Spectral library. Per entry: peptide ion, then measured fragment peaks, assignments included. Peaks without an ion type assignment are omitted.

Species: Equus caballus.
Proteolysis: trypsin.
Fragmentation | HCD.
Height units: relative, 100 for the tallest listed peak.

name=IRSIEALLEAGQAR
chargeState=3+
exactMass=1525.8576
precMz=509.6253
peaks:
783.473  100.0 b7
502.274  89.7 y5
670.388  87.6 b6
631.316  86.0 y6
431.236  57.6 y4
755.477  52.3 a7
599.352  38.2 b5
744.397  28.5 y7
175.119  25.8 y1
642.393  20.2 a6
215.139  16.7 internal-IE-CO
173.128  16.6 internal-SI-CO
613.305  13.9 y6-H2O
896.555  13.5 b8
243.134  13.1 internal-IE
414.209  11.3 y4-NH3
257.124  10.6 internal-AGQ
186.088  9.7 internal-GQ
229.129  9.6 y2-NH3
183.076  9.4 internal-EA-H2O
868.560  9.2 a8
158.092  9.0 y1-NH3
201.123  8.4 internal-SI
246.155  8.0 y2
157.133  4.3 internal-AL-CO
485.247  4.1 y5-NH3
253.166  3.8 b2-NH3
270.192  3.5 b2
571.355  3.5 a5
185.129  3.3 internal-AL
183.113  3.2 internal-SI-H2O
374.212  3.0 y3
201.088  2.8 internal-EA
1025.603  2.7 b9
157.109  2.6 y1-H2O
207.607  2.5 y4-NH3^2
END
P(correct): 0.99

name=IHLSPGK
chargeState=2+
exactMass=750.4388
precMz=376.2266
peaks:
301.187  100.0 y3
251.150  99.0 b2
319.684  68.8 y6^2
388.219  37.9 y4
147.113  36.7 y1
223.155  35.9 a2
204.135  28.8 y2
501.303  22.0 y5
364.234  18.8 b3
338.183  17.8 internal-HLS
155.081  11.6 internal-PG
483.292  10.6 y5-H2O
186.124  9.7 y2-H2O
283.175  9.4 y3-H2O
451.265  7.2 b4
370.209  5.2 y4-H2O
173.129  5.0 internal-LS-CO
201.124  4.2 internal-LS
157.097  4.2 internal-SP-CO
185.092  4.2 internal-SP
242.113  4.1 internal-SPG
187.108  2.5 y2-NH3
433.256  2.3 b4-H2O
END
P(correct): 0.99